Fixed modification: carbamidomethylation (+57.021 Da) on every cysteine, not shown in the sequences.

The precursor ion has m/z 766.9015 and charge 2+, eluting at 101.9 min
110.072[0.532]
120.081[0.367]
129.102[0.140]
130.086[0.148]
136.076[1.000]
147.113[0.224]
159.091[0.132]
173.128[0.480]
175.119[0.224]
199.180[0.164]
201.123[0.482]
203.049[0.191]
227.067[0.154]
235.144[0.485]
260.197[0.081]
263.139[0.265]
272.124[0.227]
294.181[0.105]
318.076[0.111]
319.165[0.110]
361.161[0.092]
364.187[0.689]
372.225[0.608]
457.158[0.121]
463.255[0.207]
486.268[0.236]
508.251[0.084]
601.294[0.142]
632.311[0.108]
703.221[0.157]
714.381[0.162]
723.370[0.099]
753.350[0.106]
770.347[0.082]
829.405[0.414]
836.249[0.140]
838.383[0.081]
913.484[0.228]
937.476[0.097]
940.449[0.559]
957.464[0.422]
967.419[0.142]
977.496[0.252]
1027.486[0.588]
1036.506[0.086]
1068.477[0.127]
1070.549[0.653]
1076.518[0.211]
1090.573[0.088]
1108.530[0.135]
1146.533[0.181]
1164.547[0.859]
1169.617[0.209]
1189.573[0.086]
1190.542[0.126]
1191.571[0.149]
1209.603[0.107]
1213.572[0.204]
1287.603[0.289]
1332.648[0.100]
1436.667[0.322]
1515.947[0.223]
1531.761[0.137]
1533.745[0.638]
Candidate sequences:
1) SIYVLQDLDNPGAK - 0.99
Share of listed intensity explained: 43%
Bond coverage: 10 of 13
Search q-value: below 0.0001
Measured neutral mass: 1531.788 Da
Order not fixed by the main ion series: S1-I2, P11-A13
Peak assignments:
129.102,y1-H2O
130.086,y1-NH3
136.076,Imm-Y
147.113,y1
173.128,a2
201.123,b2
235.144,internal YV-CO
263.139,internal YV
364.187,b3
372.225,y4
463.255,b4
486.268,y5
601.294,y6
714.381,y7
829.405,y8
957.464,y9
1070.549,y10
1169.617,y11

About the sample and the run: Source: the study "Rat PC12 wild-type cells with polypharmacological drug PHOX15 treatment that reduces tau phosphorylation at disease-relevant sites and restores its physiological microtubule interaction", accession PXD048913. The biological source of the sample is Rattus norvegicus. Cleaved with trypsin. Run on Q Exactive.